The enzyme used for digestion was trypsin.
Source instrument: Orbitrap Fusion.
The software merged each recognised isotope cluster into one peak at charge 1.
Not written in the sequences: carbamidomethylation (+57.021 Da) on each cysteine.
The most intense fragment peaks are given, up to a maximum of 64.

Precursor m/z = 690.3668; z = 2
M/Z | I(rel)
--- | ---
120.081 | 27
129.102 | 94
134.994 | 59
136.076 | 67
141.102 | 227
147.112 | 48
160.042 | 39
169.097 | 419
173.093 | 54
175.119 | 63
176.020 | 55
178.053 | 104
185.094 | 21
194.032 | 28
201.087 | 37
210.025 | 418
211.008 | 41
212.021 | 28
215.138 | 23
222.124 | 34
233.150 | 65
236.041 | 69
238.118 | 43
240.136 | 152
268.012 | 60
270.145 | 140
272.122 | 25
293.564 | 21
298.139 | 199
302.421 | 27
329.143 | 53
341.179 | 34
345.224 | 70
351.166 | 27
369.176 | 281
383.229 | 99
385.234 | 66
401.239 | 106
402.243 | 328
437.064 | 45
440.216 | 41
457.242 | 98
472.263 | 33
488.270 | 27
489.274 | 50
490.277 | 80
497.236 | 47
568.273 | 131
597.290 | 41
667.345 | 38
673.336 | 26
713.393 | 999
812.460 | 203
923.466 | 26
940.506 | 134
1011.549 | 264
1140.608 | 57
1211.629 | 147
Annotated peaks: 141.102 a2, 169.097 b2, 173.093 int(AE-28), 175.119 y1, 201.087 int(AE), 222.124 b3-18, 240.136 b3, 272.122 int(AEA), 298.139 int(PAE), 329.143 int(EAQ), 341.179 a4, 345.224 y3, 351.166 b4-18, 369.176 b4, 440.216 b5, 457.242 y4-17, 497.236 int(PAEAQ), 568.273 b6, 667.345 b7, 713.393 y7, 812.460 y8, 940.506 y9, 1011.549 y10, 1140.608 y11, 1211.629 y12
Top hit: APAEAQVPAAEGLR (0.99)
Modified residues: none; Chemical formula: C59H98N18O20; Error: -1.0 ppm; Precursor neutral mass: 1378.719 Da